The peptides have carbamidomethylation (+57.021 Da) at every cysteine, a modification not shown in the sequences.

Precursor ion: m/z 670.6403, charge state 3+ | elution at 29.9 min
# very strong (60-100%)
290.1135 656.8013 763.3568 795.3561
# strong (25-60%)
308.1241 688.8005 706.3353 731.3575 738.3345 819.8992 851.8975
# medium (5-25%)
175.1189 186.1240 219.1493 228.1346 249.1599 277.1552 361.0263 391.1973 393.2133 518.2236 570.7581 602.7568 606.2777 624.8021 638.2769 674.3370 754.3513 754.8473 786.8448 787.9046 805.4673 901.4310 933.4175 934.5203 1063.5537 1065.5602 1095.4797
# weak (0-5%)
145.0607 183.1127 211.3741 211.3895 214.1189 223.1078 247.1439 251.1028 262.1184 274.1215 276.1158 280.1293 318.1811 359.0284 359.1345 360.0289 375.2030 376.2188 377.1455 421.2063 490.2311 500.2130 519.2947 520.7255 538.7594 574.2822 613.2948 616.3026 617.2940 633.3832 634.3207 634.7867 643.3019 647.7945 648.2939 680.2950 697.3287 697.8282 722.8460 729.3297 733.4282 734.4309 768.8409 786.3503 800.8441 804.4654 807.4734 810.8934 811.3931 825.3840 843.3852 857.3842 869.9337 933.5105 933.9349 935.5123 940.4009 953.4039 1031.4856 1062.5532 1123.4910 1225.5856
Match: GSYLNVTAGTM[Oxidation]EEM[Oxidation]YRR
Confidence: 0.99
Modifications: oxidation on M11 and oxidation on M14
Monoisotopic mass: 2008.8983 Da
Error: +0.4 ppm
Backbone bonds with an ion: 8 of 16
Matched peaks: 145.06 b2, 175.12 y1, 280.13 a3, 290.11 b3-18, 308.12 b3, 391.20 internal-YLN, 393.21 a4, 421.21 b4, 518.22 b5-17, 570.76 y9-64(2+), 602.76 y9(2+), 606.28 y10-64(2+), 616.30 b6-18, 617.29 b6-17, 634.32 b6, 638.28 y10(2+), 656.80 y11-64(2+), 688.80 y11(2+), 706.34 y12-64(2+), 729.33 y12-18(2+), 738.33 y12(2+), 763.36 y13-64(2+), 786.35 y13-18(2+), 786.84 y13-17(2+), 795.36 y13(2+), 819.90 y14-64(2+), 843.39 y14-17(2+), 851.90 y14(2+)

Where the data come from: Sample source (organism): Cupriavidus necator H16. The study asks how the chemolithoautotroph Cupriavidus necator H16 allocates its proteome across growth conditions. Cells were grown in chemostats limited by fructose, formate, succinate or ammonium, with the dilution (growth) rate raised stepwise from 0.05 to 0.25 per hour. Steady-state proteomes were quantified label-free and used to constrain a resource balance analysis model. Recorded for this sample: strain: H16 (DSM 428); genome: GCA_000009285.2; material: whole cells; setting: chemostat steady state; medium: minimal medium, ammonium limitation (fructose carbon source); dilution rate: 0.20 per hour. The peptides result from digestion with trypsin. Instrument used: Q Exactive HF. Fragmentation used: HCD.